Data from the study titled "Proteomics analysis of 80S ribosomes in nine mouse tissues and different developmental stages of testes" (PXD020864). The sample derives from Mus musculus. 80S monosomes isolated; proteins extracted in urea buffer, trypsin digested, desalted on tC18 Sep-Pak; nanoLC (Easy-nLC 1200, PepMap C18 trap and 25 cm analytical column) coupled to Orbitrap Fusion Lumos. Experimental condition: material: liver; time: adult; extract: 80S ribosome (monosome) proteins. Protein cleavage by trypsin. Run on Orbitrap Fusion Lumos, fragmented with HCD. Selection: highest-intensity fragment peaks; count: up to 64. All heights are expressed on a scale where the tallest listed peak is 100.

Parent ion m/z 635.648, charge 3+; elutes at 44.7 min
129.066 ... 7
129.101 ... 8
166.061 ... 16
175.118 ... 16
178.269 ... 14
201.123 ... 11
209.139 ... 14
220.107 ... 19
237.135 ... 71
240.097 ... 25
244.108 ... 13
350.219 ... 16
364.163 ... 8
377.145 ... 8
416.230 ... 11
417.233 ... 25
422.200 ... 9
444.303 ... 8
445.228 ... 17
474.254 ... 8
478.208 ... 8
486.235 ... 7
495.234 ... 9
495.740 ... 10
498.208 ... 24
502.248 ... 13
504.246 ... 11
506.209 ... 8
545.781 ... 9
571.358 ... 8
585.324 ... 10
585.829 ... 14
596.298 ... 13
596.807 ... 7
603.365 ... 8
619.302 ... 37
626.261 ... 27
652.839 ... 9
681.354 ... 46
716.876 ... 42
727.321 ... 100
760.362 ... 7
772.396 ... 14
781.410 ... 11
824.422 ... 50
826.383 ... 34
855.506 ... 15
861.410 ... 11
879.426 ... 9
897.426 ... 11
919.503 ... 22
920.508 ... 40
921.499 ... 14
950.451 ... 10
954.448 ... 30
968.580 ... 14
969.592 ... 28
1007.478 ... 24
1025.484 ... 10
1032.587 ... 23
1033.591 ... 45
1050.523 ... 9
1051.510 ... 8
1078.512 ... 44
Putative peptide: EQSQAGLTSLDTDDRLR
How sure: very strong
PTMs: none; Cleavages seen: 8 of 16; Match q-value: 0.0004; Source protein: 2-oxo-4-hydroxy-4-carboxy-5-ureidoimidazoline decarboxylase (Urad, Q283N4); Residues: 87-103; Organism: Mus musculus
Peak annotations:
824.422  y15++
681.354  y12++
716.876  y13++
240.097  b2-H2O+
175.118  y1+
772.396  y14-NH3++
596.298  y10++
879.426  y16-H2O++
545.781  y9++
652.839  y11++
444.303  y3+